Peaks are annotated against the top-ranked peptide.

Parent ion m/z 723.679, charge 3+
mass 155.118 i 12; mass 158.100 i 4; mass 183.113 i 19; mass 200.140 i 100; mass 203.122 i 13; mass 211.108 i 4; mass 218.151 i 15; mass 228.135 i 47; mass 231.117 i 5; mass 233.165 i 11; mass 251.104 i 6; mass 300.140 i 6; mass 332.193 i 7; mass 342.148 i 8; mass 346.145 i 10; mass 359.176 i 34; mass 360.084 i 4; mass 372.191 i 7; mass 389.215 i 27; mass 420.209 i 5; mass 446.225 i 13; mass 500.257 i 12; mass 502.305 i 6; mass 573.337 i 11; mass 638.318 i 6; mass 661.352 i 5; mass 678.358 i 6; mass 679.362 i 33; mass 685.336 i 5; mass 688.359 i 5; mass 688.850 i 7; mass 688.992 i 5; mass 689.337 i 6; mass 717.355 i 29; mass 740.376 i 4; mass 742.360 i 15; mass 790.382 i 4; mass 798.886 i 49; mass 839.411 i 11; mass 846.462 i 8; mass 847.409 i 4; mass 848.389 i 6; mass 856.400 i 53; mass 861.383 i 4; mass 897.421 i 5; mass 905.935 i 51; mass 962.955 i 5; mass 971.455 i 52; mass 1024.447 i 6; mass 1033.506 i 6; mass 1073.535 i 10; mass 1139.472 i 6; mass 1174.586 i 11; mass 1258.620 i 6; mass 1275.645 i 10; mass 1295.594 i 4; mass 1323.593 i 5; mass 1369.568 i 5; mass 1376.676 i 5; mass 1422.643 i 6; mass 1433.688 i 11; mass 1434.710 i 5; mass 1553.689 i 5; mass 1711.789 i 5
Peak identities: y2 +AK (218.151), y3 +N (332.193), y4 +G (389.215), y5 +I (502.305), y6 +A (573.337), y7 +D (688.359), y11 (1073.535), y12 +T (1174.586), y13^2+ +T (638.318), y14 +T (1376.676), y14^2+ (688.850), y15^2+ +G (717.355), y16^2+ +Y (798.886), y17 +D (1711.789), y17^2+ (856.400), y18^2+ +V (905.935), y19^2+ +M (971.455), b2 +NL (228.135), b3 +M (359.176), y4-NH3 (372.191), y18-NH3^2+ (897.421), b2-NH3 (211.108), b3-NH3 (342.148), a2 (200.140), MV-CO internal (203.122), MV internal (231.117), MVD internal (346.145)
First choice: NLMVDYGTTTGGRDDAIGNAK (firm, 99%)
Modifications: none
Chemical formula: C89H145N27O34S
Calculated monoisotopic mass: 2168.0168 Da
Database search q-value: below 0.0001
Protein: Synaptobrevin homolog YKT6 (FUG_LOCUS237217, A0A2H3GZ22)
Protein positions: 134-154
Protein's organism: Gibberella zeae
Observed mass: 2168.015 Da
Residues whose order the peaks leave open: N1-L2, G11-D14, A20-K21

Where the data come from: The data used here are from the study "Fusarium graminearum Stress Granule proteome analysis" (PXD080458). organism=Fusarium graminearum. Digested with trypsin. MS/MS acquired on Q Exactive.